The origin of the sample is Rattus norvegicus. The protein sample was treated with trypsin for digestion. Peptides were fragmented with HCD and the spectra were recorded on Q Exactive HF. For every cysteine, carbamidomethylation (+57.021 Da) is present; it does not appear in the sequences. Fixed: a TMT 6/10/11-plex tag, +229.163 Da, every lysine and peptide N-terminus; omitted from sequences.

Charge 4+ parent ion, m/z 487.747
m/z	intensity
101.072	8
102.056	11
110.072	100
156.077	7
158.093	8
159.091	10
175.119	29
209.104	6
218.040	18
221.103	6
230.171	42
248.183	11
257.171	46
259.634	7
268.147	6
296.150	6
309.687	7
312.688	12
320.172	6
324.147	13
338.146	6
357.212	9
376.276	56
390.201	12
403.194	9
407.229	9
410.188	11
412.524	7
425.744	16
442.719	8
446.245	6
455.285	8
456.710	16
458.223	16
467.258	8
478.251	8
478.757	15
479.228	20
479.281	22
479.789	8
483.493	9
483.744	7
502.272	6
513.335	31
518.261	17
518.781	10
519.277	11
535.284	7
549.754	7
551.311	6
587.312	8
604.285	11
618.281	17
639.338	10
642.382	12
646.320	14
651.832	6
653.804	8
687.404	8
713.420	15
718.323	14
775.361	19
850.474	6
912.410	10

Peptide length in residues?
Its length is 11 residues.

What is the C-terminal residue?
Lysine [K].

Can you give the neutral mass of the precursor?
The calculation (m/z − 1.00728) × 4 returns 1946.959 Da.

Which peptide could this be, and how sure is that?
CQQEHWHAEHK, 99%

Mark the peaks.
101.072 is imm Q; 102.056 is imm E; 110.072 is imm H; 159.091 is imm W; 209.104 is HA internal; 230.171 is tag ion; 257.171 is y2++; 296.150 is HW-CO internal; 312.688 is y3-H2O++; 324.147 is HW internal; 338.146 is HAE internal; 357.212 is y4++; 376.276 is y1+; 390.201 is b1+; 412.524 is b7+++; 425.744 is y5++; 456.710 is b5++; 483.493 is parent-NH3++++; 483.744 is parent-NH3++++ M+1; 513.335 is y2+; 518.261 is b2+; 518.781 is y6++; 549.754 is b6++; 587.312 is y7++; 618.281 is b7++; 642.382 is y3+; 646.320 is b3+; 651.832 is y8++; 653.804 is b8++; 713.420 is y4+; 718.323 is b9++; 775.361 is b4+; 850.474 is y5+; 912.410 is b5+

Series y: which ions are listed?
y1, y2, y3, y4, y5, y6, y7 and y8.

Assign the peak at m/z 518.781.
Identity of m/z 518.781: y6++ - the last 6 residues (WHAEHK), charge 2+.

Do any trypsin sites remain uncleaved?
None present.